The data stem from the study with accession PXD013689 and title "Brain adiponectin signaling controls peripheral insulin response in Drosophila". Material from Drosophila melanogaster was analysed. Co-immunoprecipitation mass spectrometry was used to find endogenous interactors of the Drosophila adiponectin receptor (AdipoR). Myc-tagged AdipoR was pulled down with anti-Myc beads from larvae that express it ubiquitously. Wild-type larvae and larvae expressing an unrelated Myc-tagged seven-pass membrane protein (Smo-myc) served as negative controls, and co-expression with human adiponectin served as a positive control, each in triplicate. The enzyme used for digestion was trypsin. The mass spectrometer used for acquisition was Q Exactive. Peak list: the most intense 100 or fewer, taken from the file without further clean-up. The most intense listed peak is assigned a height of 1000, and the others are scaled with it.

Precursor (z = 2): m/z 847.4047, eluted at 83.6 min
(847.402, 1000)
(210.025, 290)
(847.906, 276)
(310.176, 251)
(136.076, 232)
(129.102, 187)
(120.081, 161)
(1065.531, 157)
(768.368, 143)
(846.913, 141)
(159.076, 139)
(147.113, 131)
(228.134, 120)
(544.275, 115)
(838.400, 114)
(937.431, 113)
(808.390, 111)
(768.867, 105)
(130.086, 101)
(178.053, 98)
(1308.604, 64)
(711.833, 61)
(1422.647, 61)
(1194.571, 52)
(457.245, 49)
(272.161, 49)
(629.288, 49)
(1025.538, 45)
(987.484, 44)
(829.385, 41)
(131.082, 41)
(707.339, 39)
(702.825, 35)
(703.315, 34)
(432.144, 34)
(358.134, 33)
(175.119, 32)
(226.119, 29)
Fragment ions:
147.113,y1 +K
310.176,y2 +Y
457.245,y3 +F
544.275,y4 +S
707.339,y5 +Y
808.390,y6 +T
937.431,y7 +E
1065.531,y8 +K
1194.571,y9 +E
1308.604,y10 +N
1422.647,y11 +N
711.833,y11(2+)
768.368,y12(2+) +L
159.076,b2 +SA
272.161,b3 +L
629.288,b6 +NNE
987.484,b9 +KET
129.102,y1-H2O
130.086,y1-NH3
702.825,y11-H2O(2+)
703.315,y11-NH3(2+)
131.082,a2
838.400,p-H2O(2+)
847.402,p(2+)
228.134,LN internal
358.134,NNE internal
120.081,F immonium
136.076,Y immonium
768.867,y12(2+) isotope
847.906,p(2+) isotope
Matches:
- SALNNEKETYSFYK	99%
Formula: C76H112N18O26; Share of listed intensity explained: 85%; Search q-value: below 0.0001; Source protein: Protein clueless (clu, A1ZAB5); Protein positions: 1289-1302; Species: Drosophila melanogaster; Observed mass: 1692.795 Da; Stretches of unproven order: S1-A2